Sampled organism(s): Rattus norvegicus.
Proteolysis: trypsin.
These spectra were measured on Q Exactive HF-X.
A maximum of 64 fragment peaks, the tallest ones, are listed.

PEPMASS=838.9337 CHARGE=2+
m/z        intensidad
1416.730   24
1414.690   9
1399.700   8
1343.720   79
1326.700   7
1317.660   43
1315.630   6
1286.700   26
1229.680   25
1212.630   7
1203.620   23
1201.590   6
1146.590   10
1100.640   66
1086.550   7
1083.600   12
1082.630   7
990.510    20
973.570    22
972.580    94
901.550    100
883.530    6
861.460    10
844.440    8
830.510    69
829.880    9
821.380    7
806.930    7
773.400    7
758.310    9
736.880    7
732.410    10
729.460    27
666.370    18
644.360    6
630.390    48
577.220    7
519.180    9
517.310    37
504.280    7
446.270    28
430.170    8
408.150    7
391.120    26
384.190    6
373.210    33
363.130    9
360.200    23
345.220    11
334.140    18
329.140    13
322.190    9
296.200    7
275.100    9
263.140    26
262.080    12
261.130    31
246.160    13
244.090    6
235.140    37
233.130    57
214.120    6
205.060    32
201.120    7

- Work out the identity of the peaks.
  901.55 (y9), 972.58 (y10), 1343.72 (y14), 830.51 (y8), 1100.64 (y11), 630.39 (y6), 517.31 (y5), 446.27 (y4), 729.46 (y7), 1286.70 (y13), 1229.68 (y12), 334.14 (b3), 1083.60 (y11-NH3), 345.22 (y3), 758.31 (b8-H2O), 1414.69 (b15-NH3), 430.17 (b5-H2O), 577.22 (b6), 1082.63 (y11-H2O), 1326.70 (y14-NH3), 806.93 (precursor-CH4SO^2), 736.88 (y15-H2O^2), 883.53 (y9-H2O), 244.09 (int. GGE), 1315.63 (b14-NH3)

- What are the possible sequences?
  1. SVM[Oxidation]GGEQAATVLATVAR [firm, 99%]

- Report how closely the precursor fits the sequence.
  m/z calculated: 838.9354. Resulting error: -2.1 ppm.